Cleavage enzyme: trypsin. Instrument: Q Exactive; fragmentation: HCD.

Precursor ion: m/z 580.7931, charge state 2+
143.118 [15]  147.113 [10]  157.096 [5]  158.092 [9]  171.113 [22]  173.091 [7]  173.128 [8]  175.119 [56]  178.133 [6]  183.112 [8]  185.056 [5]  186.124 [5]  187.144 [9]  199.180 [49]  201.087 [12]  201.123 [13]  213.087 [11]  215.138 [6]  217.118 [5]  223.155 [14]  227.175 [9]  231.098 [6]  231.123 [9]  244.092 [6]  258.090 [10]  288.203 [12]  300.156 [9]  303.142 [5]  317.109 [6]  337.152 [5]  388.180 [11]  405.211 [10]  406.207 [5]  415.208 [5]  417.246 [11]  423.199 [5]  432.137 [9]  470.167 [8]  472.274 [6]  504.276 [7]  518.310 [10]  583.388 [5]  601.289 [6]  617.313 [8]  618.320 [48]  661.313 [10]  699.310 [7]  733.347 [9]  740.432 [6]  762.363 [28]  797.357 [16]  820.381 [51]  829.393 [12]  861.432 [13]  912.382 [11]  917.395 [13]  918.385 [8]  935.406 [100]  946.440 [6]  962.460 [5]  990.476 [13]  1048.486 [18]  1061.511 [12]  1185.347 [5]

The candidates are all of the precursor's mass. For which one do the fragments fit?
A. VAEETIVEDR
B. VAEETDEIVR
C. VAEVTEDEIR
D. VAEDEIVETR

Answer: C

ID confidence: near certain, 99%
Annotation:
143.118: a(2)
158.092: y(1)-NH3
171.113: b(2)
175.119: y(1)
288.203: y(2)
300.156: b(3)
417.246: y(3)
661.313: y(5)
762.363: y(6)
861.432: y(7)
990.476: y(8)
1061.511: y(9)